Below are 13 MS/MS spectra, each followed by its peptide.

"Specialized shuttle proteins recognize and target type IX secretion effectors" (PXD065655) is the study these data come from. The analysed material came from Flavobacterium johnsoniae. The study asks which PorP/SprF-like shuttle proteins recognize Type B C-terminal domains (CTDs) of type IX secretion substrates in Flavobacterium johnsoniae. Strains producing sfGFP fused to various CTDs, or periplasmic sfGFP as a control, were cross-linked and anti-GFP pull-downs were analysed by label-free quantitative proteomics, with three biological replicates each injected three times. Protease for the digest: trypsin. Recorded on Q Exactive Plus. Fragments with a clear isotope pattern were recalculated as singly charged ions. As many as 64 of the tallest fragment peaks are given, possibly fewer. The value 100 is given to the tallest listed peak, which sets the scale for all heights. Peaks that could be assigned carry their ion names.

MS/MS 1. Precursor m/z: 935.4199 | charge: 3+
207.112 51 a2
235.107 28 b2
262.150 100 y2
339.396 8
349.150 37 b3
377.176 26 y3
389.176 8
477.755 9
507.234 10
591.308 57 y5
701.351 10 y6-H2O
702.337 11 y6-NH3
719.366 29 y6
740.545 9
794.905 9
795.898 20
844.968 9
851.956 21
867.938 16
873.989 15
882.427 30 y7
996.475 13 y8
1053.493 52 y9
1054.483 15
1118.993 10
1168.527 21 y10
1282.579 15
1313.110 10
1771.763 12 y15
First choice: YANWFTLHNFNNNDGNYQTIDSR, probability 0.99

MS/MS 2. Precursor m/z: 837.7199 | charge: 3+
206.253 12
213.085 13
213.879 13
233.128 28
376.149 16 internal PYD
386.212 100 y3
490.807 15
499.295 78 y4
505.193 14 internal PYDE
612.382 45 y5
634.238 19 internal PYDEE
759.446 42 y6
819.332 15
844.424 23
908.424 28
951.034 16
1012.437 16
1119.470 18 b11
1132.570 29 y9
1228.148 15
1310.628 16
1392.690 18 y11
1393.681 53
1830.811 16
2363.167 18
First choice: VADYNNGEGAQPYDEEFILPNR, probability 0.90

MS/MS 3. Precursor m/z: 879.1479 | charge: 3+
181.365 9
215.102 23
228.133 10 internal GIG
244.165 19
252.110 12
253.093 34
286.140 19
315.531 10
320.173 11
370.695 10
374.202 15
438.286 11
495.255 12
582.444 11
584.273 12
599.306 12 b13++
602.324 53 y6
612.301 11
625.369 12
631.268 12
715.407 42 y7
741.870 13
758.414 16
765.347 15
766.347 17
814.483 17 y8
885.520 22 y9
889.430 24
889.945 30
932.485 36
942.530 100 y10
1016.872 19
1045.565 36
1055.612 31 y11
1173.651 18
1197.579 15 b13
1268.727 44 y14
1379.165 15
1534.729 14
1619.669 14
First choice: NANNTQKGAGIGAVAGGVIGAVLGNNLGK, probability 0.90

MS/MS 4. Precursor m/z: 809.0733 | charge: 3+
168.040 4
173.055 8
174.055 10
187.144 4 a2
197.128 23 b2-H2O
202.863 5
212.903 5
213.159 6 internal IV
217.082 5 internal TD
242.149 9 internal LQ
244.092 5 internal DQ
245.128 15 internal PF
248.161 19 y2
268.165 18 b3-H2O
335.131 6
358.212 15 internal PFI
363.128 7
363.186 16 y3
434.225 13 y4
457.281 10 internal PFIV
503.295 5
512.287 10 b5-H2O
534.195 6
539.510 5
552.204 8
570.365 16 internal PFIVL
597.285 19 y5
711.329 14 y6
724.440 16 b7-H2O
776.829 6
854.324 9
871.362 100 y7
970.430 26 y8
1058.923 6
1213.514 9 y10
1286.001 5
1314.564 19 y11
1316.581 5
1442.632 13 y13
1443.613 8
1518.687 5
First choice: LTAPFIVLQGATDQVC(cam)NYADTK, probability 0.90

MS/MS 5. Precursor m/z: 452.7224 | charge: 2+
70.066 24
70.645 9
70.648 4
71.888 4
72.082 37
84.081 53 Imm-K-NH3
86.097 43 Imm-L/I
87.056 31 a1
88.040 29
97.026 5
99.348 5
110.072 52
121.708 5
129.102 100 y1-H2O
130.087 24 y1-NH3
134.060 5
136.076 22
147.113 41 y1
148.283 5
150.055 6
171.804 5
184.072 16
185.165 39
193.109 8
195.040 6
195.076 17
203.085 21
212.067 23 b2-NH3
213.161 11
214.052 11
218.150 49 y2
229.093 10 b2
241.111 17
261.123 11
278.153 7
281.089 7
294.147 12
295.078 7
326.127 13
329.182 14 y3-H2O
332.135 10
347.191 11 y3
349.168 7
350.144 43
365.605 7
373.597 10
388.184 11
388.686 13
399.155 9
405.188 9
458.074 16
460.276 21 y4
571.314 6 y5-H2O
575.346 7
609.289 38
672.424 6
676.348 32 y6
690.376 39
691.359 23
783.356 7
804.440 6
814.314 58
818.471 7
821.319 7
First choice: NNSELEAK, probability 0.99

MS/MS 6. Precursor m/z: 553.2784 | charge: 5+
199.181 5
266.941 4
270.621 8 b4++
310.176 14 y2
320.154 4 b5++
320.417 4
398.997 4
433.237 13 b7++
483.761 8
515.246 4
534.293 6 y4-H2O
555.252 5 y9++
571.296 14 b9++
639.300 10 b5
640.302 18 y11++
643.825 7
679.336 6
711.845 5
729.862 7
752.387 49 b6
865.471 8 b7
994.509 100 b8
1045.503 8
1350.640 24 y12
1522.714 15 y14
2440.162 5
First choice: RDHMVLLEFVTAAGITHGM(ox)DELYK, probability 0.90

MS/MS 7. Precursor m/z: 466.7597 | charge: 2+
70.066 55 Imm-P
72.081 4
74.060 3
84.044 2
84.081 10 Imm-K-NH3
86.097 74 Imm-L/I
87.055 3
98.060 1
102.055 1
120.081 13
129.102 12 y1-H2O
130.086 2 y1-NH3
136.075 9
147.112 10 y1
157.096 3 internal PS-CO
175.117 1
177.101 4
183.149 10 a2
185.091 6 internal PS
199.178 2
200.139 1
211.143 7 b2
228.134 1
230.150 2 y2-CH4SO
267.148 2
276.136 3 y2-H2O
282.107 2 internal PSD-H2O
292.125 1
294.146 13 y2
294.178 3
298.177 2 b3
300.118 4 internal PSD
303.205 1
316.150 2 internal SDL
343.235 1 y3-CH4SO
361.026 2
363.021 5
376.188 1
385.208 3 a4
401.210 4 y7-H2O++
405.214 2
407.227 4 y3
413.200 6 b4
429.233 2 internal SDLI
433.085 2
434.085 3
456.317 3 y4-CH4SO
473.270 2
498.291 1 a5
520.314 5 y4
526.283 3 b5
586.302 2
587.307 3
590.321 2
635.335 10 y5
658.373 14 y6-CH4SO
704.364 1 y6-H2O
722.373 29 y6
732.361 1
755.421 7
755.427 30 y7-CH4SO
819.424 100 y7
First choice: LPSDLIM(ox)K, probability 0.99

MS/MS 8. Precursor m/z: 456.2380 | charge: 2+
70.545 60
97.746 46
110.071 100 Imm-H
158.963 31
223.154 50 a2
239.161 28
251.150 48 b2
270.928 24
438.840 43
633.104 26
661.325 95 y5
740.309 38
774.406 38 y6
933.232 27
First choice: HLNDEKR, probability 0.90

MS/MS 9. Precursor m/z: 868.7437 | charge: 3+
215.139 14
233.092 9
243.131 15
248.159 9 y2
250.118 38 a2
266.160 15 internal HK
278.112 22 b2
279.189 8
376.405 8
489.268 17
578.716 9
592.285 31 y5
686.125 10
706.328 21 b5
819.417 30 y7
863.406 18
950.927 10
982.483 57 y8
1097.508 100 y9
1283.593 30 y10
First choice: NYYHKPVASFNWDYNINETTK, probability 0.90

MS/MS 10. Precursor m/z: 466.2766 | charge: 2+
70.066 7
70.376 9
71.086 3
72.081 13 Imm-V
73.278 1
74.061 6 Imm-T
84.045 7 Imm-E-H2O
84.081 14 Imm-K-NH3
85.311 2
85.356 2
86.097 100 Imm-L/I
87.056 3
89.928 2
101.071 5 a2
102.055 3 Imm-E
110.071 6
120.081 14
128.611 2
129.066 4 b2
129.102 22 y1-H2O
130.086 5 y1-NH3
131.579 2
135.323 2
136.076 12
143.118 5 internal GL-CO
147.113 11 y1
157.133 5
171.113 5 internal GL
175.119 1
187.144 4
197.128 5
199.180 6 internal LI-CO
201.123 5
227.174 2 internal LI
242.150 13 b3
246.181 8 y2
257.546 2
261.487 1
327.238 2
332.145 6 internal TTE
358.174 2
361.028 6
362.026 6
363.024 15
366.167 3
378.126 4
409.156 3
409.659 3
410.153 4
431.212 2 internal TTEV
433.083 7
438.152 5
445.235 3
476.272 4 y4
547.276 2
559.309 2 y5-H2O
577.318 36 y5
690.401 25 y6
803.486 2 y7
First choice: AGLITTEVK, probability 0.99

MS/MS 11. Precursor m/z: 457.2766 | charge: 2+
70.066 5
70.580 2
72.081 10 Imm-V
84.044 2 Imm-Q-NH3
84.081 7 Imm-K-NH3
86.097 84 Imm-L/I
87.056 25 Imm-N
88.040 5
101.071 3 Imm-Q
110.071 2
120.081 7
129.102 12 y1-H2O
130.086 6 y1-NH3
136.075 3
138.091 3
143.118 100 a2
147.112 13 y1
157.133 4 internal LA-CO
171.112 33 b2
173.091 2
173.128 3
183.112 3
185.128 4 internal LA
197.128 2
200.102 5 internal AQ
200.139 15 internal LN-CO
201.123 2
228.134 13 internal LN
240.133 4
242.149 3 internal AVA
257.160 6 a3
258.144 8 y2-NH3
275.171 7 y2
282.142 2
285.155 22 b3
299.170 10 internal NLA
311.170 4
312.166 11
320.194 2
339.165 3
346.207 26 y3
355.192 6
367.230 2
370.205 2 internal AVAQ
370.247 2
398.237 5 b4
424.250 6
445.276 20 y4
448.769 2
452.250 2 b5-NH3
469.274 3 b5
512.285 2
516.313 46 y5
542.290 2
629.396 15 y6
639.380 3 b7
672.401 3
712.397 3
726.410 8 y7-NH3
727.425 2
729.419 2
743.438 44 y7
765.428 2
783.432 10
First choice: GLNLAVAQK, probability 0.99

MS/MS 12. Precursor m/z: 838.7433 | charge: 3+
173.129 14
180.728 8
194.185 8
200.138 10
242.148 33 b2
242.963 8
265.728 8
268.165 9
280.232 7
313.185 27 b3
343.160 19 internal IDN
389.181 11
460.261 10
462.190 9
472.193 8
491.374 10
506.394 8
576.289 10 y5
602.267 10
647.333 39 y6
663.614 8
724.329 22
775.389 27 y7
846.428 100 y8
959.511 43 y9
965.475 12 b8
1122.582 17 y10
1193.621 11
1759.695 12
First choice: LQAFIDNYPNSEYLAQANESVK, probability 0.90

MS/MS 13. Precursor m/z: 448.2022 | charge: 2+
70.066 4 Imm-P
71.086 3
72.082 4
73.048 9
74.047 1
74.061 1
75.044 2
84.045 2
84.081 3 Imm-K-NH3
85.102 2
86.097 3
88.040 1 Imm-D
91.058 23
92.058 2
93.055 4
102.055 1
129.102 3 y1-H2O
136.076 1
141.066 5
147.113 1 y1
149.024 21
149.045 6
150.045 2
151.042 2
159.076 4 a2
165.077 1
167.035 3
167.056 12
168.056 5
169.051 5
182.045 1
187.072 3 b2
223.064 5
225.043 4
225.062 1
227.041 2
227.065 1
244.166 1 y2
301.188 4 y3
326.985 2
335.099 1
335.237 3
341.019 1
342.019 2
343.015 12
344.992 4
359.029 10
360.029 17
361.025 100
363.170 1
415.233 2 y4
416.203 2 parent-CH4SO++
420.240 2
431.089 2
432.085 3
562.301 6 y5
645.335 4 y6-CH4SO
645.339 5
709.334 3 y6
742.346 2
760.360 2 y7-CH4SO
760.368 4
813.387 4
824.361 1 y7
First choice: ADM(ox)FNGPK, probability 0.90